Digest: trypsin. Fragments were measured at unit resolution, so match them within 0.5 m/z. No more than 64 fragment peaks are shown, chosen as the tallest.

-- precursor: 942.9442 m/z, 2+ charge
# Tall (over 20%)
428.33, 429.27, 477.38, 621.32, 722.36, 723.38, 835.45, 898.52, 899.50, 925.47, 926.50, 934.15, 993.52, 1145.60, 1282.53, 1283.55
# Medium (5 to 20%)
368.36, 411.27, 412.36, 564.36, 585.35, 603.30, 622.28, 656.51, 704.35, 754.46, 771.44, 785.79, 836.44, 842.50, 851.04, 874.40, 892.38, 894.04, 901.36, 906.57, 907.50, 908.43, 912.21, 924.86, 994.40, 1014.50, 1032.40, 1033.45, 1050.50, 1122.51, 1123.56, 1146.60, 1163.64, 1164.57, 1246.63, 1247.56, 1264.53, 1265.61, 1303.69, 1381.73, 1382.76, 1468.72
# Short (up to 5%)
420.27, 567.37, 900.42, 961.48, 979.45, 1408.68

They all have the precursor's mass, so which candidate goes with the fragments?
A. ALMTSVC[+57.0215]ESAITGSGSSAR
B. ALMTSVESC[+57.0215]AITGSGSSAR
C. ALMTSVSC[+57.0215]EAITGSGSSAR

A, ALMTSVC[+57.0215]ESAITGSGSSAR.

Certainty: very high, 99%
Identified fragments: 722.36 (y8+), 621.32 (y7+), 1282.53 (y13+), 835.45 (y9+), 1283.55 (y13+ isotope), 993.52 (y11+), 723.38 (y8+ isotope), 1145.60 (b11-H2O+), 477.38 (y5+), 934.15 (precursor-H2O++), 1122.51 (y12+), 906.57 (y10+), 1163.64 (b11+), 1264.53 (b12+), 564.36 (y6+), 1032.40 (b10-H2O+), 622.28 (y7+ isotope), 907.50 (y10+ isotope), 994.40 (y11+ isotope), 1146.60 (b11-H2O+ isotope), 1265.61 (b12+ isotope), 603.30 (b6+), 585.35 (b6-H2O+), 1164.57 (b11+ isotope), 836.44 (y9+ isotope), 1246.63 (b12-H2O+), 1050.50 (b10+), 851.04 (y17++), 1033.45 (b10-H2O+ isotope), 892.38 (b8+), 874.40 (b8-H2O+), 1381.73 (y14+), 1468.72 (y15+), 1123.56 (y12+ isotope), 1303.69 (b13-H2O+), 704.35 (y8-H2O+), 1247.56 (b12-H2O+ isotope), 961.48 (b9-H2O+), 979.45 (b9+), 1408.68 (b14+), 420.27 (y4+)